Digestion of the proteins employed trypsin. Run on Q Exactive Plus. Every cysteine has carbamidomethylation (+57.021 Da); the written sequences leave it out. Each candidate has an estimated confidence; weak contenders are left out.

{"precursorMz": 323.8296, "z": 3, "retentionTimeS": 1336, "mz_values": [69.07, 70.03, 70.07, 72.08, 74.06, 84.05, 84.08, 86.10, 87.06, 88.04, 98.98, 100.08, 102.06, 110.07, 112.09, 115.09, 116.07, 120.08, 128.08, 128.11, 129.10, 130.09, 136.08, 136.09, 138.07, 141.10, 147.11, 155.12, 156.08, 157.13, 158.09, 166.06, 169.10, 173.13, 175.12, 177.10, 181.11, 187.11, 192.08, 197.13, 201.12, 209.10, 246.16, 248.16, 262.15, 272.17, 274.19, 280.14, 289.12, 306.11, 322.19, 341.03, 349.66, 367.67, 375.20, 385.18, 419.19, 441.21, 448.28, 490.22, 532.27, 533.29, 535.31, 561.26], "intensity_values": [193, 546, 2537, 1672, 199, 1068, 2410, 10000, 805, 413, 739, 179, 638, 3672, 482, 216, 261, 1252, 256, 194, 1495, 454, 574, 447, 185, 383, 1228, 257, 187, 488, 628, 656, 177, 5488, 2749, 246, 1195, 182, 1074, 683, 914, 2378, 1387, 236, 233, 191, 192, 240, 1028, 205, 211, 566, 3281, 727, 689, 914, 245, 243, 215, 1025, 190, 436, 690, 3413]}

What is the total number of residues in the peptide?
9 residues long.

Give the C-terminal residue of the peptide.
R (arginine).

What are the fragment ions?
* 175.12 = y1
* 246.16 = y2
* 375.20 = y3
* 490.22 = y4
* 561.26 = y5
* 349.66 = y6 2+
* 385.18 = y7 2+
* 201.12 = b2
* 158.09 = y1-NH3
* 173.13 = a2
* 181.11 = int AH-CO
* 209.10 = int AH
* 280.14 = int AHA
* 322.19 = int LAH
* 84.05 = immonium E-H2O
* 86.10 = immonium L/I
* 88.04 = immonium D
* 102.06 = immonium E
* 110.07 = immonium H
* 112.09 = immonium R-NH3

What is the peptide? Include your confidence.
SLAHADEAR
Est. probability: 99%
Could also be: none close

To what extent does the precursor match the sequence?
Since the calculated m/z is 323.8298, the error works out to -0.6 ppm.

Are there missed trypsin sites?
No, none.

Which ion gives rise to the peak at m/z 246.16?
m/z 246.16 is labelled y2, which refers to the last 2 residues (AR), charge 1+.